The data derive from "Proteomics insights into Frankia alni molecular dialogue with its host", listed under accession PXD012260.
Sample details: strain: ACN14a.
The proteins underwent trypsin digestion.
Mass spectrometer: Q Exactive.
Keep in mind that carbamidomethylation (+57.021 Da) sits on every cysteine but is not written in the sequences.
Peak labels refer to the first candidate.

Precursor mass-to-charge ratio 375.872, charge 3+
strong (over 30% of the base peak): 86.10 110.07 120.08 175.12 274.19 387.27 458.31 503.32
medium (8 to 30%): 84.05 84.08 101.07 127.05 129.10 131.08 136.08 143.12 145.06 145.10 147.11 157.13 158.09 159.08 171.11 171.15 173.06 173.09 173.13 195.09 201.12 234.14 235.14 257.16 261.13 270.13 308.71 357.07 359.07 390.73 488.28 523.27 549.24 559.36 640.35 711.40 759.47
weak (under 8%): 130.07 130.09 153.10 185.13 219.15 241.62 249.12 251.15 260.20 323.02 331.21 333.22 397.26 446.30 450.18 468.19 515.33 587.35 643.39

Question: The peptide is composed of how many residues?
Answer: Peptide length = 11 residues.

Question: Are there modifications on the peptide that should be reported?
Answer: No modifications to list.

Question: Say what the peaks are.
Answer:
  175.12 y1
  274.19 y2
  387.27 y3
  458.31 y4
  559.36 y5
  759.47 y7
  173.06 b2
  468.19 b5
  158.09 y1-NH3
  257.16 y2-NH3
  450.18 b5-H2O
  549.24 b6-H2O
  145.06 a2
  145.10 int(TA-CO)
  157.13 int(AL-CO)
  173.09 int(TA)
  173.13 int(TV-CO)
  185.13 int(AL)
  195.09 int(GH)
  201.12 int(TV)
  86.10 immonium L/I
  110.07 immonium H

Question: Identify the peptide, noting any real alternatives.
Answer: GDGHTVTALVR (99%)

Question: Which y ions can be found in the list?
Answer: y1, y2, y3, y4, y5 and y7.

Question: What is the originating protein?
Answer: NAD dependent epimerase/dehydratase family (FRAAL5153, Q0RFF2), residues 25 to 35.